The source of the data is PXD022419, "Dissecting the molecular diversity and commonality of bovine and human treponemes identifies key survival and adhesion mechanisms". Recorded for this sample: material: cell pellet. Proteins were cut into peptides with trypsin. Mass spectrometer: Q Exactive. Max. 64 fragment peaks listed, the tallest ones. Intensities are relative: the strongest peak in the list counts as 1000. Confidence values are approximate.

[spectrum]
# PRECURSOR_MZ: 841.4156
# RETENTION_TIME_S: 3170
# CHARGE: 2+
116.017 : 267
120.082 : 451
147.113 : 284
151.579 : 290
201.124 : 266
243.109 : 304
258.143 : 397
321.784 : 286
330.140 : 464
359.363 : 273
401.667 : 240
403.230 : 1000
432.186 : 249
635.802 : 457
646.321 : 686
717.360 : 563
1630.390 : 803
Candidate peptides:
1. ISGNAFFEVANEGAQK (prob. 90%)
Mods: none
Precursor mass error: +3.5 ppm
Matched intensity: 61%
Cleavages seen: 6 of 15
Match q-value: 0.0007
Protein: Periplasmic binding protein domain-containing protein (HMPREF9195_00529, A0AA87NTS4)
Observed mass: 1680.817 Da
Order not shown by the fragments: I1-S2, N4-V9, N11-E12, G13-Q15
Interpreted peaks: y1 at 147.11 | y4 at 403.23 | y6 at 646.32 | y7 at 717.36 | b2 at 201.12 | b3 at 258.14 | internal GNA at 243.11 | internal SGNA at 330.14 | imm(F) at 120.08